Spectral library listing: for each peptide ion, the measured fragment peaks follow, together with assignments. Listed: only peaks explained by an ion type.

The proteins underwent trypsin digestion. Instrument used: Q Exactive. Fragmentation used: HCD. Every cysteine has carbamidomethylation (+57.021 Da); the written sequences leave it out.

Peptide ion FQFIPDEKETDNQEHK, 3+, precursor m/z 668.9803
120.081	100	imm F
129.102	17	y1-H2O
130.086	7	y1-NH3
147.112	10	y1
185.092	2	int(PD-CO)
213.085	7	int(PD)
248.138	2	a2
258.123	31	b2-H2O
259.105	11	b2-NH3
266.161	5	y2-H2O
267.109	2	int(EH)
276.134	40	b2
284.169	7	y2
342.129	10	int(PDE)
423.202	9	b3
470.224	5	int(PDEK)
599.268	4	int(PDEKE)
655.316	6	y5
726.320	3	y12-H2O++
726.821	4	y12-NH3++
735.328	12	y12++
770.333	3	y6
871.389	6	y7
982.428	3	y8-H2O
1000.430	8	y8
1128.532	2	y9
1469.659	4	y12
Probability: 0.99

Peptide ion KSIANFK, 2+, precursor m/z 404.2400
120.081	24	imm F
129.103	100	y1-H2O
130.087	23	y1-NH3
147.113	33	y1
198.125	4	b2-H2O
199.107	4	b2-NH3
240.135	3	y4++
294.182	18	y2
299.173	3	int(IAN)
391.200	8	y3-NH3
408.225	10	y3
462.232	4	y4-NH3
479.263	17	y4
497.273	4	b5-NH3
592.349	8	y5
662.354	4	y6-NH3
679.380	30	y6
Probability: 0.99